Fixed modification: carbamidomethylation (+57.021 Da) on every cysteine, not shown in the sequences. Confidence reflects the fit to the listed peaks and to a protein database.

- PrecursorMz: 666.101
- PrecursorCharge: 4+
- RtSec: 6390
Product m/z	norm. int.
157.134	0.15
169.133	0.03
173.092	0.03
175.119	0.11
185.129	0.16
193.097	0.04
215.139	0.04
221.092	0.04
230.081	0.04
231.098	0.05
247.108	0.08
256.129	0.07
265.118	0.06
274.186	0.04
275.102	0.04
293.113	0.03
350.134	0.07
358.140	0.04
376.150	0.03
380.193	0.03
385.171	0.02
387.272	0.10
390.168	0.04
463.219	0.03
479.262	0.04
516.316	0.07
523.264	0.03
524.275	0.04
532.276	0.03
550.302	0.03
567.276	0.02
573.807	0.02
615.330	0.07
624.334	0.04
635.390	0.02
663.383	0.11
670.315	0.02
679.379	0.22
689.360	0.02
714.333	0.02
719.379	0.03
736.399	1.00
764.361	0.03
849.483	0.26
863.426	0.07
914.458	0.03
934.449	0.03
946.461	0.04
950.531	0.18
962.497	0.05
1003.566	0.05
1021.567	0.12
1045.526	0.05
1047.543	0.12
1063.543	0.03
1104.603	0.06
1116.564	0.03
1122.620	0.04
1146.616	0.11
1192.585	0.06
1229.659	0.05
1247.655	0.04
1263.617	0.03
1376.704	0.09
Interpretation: LAVELHPTGEVTEYTATIGYEIVR 0.99
Elemental formula: C120H189N29O39; Theoretical neutral mass: 2660.3697 Da; Share of listed intensity explained: 83%; Backbone bonds with an ion: 16 of 23; Order not fixed by the main ion series: L1-A2, V3-H6, P7-E10
Annotation:
a2 157.134
internal TA 173.092
y1 175.119
b2 185.129
internal GY-CO 193.097
internal TI 215.139
internal GY 221.092
internal TE 231.098
internal YT-H2O 247.108
internal PTG 256.129
internal YT 265.118
y2 274.186
internal EY-H2O 275.102
internal EY 293.113
internal GYE 350.134
internal ELH 380.193
internal PTGE 385.171
y3 387.272
internal IGYE 463.219
internal VELH 479.262
y4 516.316
b10++ 524.275
b11++ 573.807
b12-H2O++ 615.330
b12++ 624.334
a6 635.390
b6 663.383
y5 679.379
y6-NH3 719.379
y6 736.399
y7 849.483
y8 950.531
y9-H2O 1003.566
y9 1021.567
b10 1047.543
y10-H2O 1104.603
y20-NH3++ 1116.564
y10 1122.620
b11 1146.616
b12-H2O 1229.659
b12 1247.655
b13 1376.704

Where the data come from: The sample comes from Salmo salar. Proteins were subjected to digestion with trypsin. Recorded on Q Exactive.